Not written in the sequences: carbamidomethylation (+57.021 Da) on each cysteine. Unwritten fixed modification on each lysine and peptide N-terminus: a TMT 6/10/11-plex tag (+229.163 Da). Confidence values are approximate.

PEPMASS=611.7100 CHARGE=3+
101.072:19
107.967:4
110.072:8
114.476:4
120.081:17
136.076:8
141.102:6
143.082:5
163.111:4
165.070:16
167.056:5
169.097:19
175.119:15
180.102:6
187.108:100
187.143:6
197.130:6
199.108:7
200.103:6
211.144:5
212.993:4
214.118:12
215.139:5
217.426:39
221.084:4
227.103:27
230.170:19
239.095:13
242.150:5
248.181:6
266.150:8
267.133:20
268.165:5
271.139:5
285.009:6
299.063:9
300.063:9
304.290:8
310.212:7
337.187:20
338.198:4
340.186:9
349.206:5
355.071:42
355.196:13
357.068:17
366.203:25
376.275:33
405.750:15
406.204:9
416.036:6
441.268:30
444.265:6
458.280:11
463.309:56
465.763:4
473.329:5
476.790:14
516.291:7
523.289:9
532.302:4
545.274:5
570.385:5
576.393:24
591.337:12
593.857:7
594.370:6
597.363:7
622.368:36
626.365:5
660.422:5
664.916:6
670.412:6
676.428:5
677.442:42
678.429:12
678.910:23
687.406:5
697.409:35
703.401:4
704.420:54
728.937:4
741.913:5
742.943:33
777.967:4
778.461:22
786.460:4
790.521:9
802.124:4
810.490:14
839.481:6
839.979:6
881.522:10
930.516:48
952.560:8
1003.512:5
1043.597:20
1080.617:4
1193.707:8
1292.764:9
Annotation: y1 +K = 376.275, y2 +S = 463.309, y3 +L = 576.393, y4 +T = 677.442, y5 +I = 790.521, b2 +VN(+0.98) = 444.265, b3 +F = 591.337, b4 +L = 704.420, b6 +PE = 930.516, b7 +I = 1043.597, y4-NH3 = 660.422, a4 = 676.428, int(LPE) = 340.186, F immonium = 120.081, tag ion = 230.170
Possible sequences:
  VN(+0.98)FLPEIITLSK 98%
Modified residues: deamidation on N2 | Theoretical neutral mass: 1832.1065 Da | Precursor mass error: +0.9 ppm | Intensity explained: 27%

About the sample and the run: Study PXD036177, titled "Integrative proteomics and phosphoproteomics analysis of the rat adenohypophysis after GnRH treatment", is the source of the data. Sample origin: Rattus norvegicus. Protein digestion was performed with trypsin. Data were collected with HCD fragmentation on Q Exactive HF.